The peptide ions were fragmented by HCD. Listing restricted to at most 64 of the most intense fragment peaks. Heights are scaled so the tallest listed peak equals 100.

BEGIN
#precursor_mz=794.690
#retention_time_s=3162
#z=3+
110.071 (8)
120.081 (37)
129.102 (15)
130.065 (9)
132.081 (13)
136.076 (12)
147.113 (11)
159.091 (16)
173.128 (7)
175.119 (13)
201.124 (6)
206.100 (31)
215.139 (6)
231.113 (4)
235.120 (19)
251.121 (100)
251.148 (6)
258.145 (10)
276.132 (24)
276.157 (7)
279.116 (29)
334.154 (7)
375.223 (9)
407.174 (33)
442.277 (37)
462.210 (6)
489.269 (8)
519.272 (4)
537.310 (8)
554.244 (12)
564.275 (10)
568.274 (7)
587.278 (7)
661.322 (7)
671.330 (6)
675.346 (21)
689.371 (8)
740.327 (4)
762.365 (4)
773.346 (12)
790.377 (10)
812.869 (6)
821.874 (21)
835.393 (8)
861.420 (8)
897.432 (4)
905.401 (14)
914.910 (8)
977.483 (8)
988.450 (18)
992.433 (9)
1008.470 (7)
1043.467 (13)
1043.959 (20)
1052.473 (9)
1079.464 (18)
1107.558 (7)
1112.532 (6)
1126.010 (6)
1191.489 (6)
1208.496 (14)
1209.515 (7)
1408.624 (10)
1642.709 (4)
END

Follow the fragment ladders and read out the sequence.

Neutral mass 2381.048 Da (precursor m/z 794.690, 3+).

y-ion series, C-terminus onward, starting at 19.018 (water plus a proton):
y1 147.113: +128.095 = K
y2 276.157: +129.044 = E
y3 375.223: +99.066 = V
y4 489.269: +114.046 = N
y5 675.346: +186.077 = W
y6 790.377: +115.031 = D
y7 905.401: +115.024 = possibly D
y8 992.433: +87.032 = S
y9 1079.464: +87.031 = S
y10 1208.496: +129.032 = E
y12 1408.624: +200.128 = possibly L/I + S, or T + V (order not shown)
Gap from the last y ion to MH+: 973.43 = unidentified residues

b series (read from the N-terminus; start 1.007, a proton):
b2 279.116: +278.109 = possibly D + Y, or F + M (order not shown)
b3 407.174: +128.058 = Q
b4 554.244: +147.070 = F
b5 740.327: +186.083 = W

Joining the ladders at b 740.327 and y 1408.624: 234.11 = possibly A + Y, or F + S, or H + P (order not shown)

Putting the steps together: [gap 278.109]QFW[gap 234.11][gap 200.128]ESS[gap 115.024]DWNVEK. This is not a full sequence.

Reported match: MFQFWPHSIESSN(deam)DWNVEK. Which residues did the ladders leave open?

278.109 Da is MF, whose residues add up to 278.109.
234.11 Da is PH, whose residues add up to 234.112.
200.128 Da is SI, whose residues add up to 200.116.
115.024 Da is N(deam), whose residues add up to 115.027.
Whole peptide: calculated 2381.042 Da, measured 2381.048.

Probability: 0.99
Fragment matches: H immonium at 110.071 | F immonium at 120.081 | y(1)-H2O at 129.102 | y(1) at 147.113 | W immonium at 159.091 | internal-SI-CO at 173.128 | internal-SI at 201.124 | internal-PH at 235.120 | a(2) at 251.121 | y(2)-H2O at 258.145 | y(2) at 276.157 | b(2) at 279.116 | internal-FW at 334.154 | y(3) at 375.223 | b(3) at 407.174 | y(4) at 489.269 | b(4) at 554.244 | internal-PHSIE at 564.275 | y(5) at 675.346 | b(5) at 740.327 | y(13)++ at 773.346 | y(6) at 790.377 | y(14)-H2O++ at 812.869 | y(14)++ at 821.874 | y(7) at 905.401 | y(15)++ at 914.910 | y(16)++ at 988.450 | y(8) at 992.433 | b(8)-H2O at 1043.467 | y(17)-NH3++ at 1043.959 | y(17)++ at 1052.473 | y(9) at 1079.464 | y(18)++ at 1126.010 | y(10)-NH3 at 1191.489 | y(10) at 1208.496 | y(12) at 1408.624